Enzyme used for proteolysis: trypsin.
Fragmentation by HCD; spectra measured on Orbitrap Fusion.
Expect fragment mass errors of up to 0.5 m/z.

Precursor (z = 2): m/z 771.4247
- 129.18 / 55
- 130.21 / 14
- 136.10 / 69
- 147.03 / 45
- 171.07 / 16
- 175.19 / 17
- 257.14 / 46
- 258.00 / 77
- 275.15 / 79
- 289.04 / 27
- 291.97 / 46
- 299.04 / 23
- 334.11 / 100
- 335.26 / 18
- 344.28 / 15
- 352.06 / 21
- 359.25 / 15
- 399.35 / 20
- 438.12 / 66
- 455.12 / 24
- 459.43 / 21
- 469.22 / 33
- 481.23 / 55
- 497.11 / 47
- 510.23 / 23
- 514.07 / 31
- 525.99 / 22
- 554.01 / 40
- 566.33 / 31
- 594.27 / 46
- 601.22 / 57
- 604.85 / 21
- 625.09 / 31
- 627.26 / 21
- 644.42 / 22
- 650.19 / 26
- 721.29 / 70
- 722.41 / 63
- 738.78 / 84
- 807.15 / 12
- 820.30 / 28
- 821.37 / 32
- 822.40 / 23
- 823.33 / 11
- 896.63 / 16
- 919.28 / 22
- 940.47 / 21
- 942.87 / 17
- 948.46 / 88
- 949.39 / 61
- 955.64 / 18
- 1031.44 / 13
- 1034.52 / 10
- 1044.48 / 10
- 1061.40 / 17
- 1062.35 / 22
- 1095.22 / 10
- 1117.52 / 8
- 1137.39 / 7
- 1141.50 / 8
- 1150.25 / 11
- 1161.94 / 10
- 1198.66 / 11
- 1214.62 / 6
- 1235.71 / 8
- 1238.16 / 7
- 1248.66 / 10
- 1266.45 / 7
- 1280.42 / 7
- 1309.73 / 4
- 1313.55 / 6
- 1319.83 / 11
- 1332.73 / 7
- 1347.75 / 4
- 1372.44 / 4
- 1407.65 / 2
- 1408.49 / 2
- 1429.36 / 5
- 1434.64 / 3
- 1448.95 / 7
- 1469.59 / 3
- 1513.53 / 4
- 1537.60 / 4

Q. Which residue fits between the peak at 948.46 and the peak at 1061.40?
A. Gap 112.94: leucine or isoleucine (L/I), residue mass 113.08.

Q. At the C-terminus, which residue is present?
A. Arginine, symbol R.

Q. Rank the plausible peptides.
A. LETHIKVPSYAAGR
Confidence in the match: 0.99

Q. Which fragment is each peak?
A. 175.19 is y1, 721.29 is y7, 820.30 is y8, 948.46 is y9, 1061.40 is y10, 1198.66 is y11, 650.19 is y12^2, 344.28 is b3, 481.23 is b4, 594.27 is b5, 821.37 is b7, 1044.48 is y10-17, 566.33 is a5, 136.10 is Imm-Y, 949.39 is y9 iso1